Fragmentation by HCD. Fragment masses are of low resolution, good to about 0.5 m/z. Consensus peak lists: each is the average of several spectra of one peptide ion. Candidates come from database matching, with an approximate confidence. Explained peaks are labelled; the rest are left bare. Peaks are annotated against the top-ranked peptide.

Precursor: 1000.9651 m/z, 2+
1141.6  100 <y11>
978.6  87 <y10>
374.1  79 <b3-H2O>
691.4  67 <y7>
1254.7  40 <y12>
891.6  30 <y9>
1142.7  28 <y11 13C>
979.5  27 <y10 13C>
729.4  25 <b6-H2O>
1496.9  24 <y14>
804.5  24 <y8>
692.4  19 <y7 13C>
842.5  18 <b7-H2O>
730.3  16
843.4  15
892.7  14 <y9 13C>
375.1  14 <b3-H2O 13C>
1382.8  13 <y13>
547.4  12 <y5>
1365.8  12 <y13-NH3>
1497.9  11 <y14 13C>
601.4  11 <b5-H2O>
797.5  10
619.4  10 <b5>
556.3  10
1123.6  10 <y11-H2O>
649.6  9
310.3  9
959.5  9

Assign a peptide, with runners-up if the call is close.
1) EDM(ox)LNQLYSSISGQSNAK: 0.99